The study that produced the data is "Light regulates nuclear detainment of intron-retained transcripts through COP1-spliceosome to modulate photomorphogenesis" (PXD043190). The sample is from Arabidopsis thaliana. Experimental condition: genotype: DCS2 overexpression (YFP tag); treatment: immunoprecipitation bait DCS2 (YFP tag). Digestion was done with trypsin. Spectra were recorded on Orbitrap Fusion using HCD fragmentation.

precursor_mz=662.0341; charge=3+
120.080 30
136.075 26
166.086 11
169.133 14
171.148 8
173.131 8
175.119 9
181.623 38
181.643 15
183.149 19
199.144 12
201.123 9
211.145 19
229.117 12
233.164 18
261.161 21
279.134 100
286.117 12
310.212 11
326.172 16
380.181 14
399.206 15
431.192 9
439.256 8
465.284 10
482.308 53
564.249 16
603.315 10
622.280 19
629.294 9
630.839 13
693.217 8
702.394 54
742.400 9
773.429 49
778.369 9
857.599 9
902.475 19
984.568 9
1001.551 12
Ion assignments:
120.080: immonium F
136.075: immonium Y
171.148: a2
175.119: y1
199.144: b2
310.212: int(PLV)
439.256: int(PLVE)
465.284: y4-NH3
482.308: y4
603.315: b5
702.394: b6
773.429: b7
902.475: y8
1001.551: y9
Candidates: {"VVEQFVAPLVEAGYPPLR": "probable"}
Molecular formula: C94H146N22O25
Precursor mass error: -1.2 ppm
Matched intensity: 41%
Bonds covered: 8 of 17
Protein's organism: Arabidopsis thaliana
Termini: one end was not made by the enzyme
Residues the ladder does not order: E3-F5, P8-L9, E11-Y14, P15-L17